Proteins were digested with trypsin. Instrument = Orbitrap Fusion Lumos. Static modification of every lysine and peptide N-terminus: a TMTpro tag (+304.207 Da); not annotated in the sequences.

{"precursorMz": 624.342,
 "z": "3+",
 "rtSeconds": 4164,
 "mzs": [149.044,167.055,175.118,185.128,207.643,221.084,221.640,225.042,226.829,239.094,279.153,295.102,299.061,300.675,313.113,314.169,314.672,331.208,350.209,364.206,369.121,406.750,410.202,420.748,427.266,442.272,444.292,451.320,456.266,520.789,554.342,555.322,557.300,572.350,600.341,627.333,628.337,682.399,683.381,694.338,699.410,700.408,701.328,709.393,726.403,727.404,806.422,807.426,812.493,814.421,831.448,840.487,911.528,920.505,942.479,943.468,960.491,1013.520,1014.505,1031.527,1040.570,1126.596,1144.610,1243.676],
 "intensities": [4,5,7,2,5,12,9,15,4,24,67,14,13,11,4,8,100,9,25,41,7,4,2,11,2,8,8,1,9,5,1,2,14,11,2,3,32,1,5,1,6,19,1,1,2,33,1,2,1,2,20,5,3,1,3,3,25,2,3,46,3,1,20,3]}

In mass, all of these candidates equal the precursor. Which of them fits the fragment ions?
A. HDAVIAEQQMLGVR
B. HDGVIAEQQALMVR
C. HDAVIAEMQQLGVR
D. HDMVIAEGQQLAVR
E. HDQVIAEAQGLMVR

It's C: HDAVIAEMQQLGVR. Matched ions (b and y): 22 for A, 5 for B, 24 for C, 5 for D and 5 for E.

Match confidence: confident
Peak assignments: y1 at 175.118 | IA internal at 185.128 | b1^2+ at 221.640 | b2^2+ at 279.153 | IAE internal at 314.169 | b3^2+ at 314.672 | y3 at 331.208 | b4^2+ at 364.206 | b5^2+ at 420.748 | y4-NH3 at 427.266 | b1 at 442.272 | y4 at 444.292 | b6^2+ at 456.266 | b7^2+ at 520.789 | y5-NH3 at 555.322 | b2 at 557.300 | y5 at 572.350 | a3 at 600.341 | b3 at 628.337 | y6-NH3 at 683.381 | a4 at 699.410 | y6 at 700.408 | b4-H2O at 709.393 | b4 at 727.404 | a5 at 812.493 | y7-NH3 at 814.421 | y7 at 831.448 | b5 at 840.487 | b6 at 911.528 | y8-H2O at 942.479 | y8-NH3 at 943.468 | y8 at 960.491 | y9-H2O at 1013.520 | y9-NH3 at 1014.505 | y9 at 1031.527 | b7 at 1040.570 | y10-H2O at 1126.596 | y10 at 1144.610 | y11 at 1243.676